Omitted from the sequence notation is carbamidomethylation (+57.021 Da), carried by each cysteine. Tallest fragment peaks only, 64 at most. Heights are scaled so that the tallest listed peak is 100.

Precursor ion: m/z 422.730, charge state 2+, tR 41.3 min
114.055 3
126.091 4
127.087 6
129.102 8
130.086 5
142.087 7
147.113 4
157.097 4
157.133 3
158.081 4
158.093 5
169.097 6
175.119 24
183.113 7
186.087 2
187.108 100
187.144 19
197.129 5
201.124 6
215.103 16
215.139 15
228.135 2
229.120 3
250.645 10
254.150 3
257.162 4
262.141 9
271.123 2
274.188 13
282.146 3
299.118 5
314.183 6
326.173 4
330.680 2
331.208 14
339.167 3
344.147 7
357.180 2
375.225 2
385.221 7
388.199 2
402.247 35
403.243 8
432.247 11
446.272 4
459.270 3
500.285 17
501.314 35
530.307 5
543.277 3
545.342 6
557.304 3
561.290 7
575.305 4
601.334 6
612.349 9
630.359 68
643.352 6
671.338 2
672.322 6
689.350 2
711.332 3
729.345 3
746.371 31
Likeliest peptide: DVEVAGVR [high]
Modified residues: none; Formula: C35H61N11O13; Monoisotopic mass: 843.4450 Da; Matched intensity: 58%; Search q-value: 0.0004; Protein: Putative cytochrome P450 140 (cyp140, P9WPL9); Measured neutral mass: 843.445 Da; Stretches of unproven order: D1-V2
Fragment annotation:
129.102	internal GV-CO
157.097	internal GV
158.093	y1-NH3
175.119	y1
187.108	a2
201.124	internal VE-CO
215.103	b2
228.135	internal VAG
229.120	internal VE
257.162	y2-NH3
274.188	y2
314.183	y3-NH3
331.208	y3
344.147	b3
357.180	internal EVAG
385.221	y4-NH3
402.247	y4
501.314	y5
612.349	y6-H2O
630.359	y6

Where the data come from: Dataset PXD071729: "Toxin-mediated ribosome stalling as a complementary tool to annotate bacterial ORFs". The sample is from Mycobacterium tuberculosis H37Rv. Digestion of the proteins employed trypsin. The mass spectrometer used for acquisition was Orbitrap Eclipse.